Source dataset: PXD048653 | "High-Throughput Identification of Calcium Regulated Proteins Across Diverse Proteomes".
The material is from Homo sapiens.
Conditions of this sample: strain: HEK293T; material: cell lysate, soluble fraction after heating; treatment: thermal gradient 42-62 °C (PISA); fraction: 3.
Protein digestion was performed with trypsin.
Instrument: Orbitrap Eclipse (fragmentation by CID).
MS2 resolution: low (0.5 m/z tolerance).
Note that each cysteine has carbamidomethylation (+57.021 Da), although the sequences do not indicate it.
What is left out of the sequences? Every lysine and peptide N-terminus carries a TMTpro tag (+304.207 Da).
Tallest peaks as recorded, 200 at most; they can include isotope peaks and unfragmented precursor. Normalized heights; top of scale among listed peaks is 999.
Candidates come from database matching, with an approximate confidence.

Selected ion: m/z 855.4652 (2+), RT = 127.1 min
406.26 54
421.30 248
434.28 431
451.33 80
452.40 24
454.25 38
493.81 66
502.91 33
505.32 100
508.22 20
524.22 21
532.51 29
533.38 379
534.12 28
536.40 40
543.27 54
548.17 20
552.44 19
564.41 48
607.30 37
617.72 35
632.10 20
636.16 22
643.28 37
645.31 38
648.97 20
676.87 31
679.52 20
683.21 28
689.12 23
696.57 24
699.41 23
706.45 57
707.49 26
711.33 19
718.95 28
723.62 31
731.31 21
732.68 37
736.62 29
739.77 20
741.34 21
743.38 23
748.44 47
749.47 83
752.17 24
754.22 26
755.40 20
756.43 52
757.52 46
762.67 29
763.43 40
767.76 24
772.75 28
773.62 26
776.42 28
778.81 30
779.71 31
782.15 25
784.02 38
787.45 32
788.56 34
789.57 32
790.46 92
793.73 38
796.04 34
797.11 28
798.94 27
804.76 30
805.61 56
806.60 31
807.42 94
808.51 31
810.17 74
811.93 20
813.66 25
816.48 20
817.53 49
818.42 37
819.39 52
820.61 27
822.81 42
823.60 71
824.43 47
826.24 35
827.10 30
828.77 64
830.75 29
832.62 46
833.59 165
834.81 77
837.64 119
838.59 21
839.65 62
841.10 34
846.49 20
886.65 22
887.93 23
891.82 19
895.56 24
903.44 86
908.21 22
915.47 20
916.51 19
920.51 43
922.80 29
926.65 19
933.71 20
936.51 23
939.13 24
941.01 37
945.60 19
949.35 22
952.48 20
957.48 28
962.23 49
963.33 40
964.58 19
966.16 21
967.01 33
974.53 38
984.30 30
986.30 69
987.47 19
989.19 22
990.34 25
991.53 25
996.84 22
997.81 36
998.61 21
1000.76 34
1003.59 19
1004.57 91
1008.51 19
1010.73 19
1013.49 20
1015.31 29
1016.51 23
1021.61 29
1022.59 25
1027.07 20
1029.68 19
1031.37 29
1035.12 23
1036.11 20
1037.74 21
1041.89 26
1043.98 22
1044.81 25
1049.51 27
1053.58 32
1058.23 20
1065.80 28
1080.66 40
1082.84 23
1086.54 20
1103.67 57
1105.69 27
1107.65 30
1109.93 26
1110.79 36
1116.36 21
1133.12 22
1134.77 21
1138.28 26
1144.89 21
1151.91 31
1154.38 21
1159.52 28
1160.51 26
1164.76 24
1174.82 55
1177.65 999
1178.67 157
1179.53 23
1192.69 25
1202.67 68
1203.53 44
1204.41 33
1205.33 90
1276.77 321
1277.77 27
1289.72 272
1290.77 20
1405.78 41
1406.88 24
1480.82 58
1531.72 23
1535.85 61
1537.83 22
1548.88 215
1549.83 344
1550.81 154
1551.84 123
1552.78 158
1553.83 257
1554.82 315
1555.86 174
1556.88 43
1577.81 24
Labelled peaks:
421.30	y3
536.40	y4
607.30	y5
706.45	y6
807.42	y7
1080.66	y9
1177.65	y10
1276.77	y11
434.28	b1
533.38	b2
790.46	b4
903.44	b5
1004.57	b6
1103.67	b7
1289.72	b9
1535.85	b11
406.26	a1
505.32	a2
707.49	y6 iso1
808.51	y7 iso1
1178.67	y10 iso1
1277.77	y11 iso1
1290.77	b9 iso1
Possible peptides:
- EVPCLTVADFVR, probability 99%
Formula: C70[13C]7H125N17[15N]2O22S | Calculated mass: 1708.9143 Da | Precursor error: +0.9 ppm | Share of listed intensity explained: 34% | Backbone bonds with an ion: 10 of 11 | Protein: Inactive tyrosine-protein kinase PEAK1 (PEAK1, Q9H792) | Taxon: Homo sapiens | Precursor neutral mass: 1708.916 Da | Order not fixed by the main ion series: F10-V11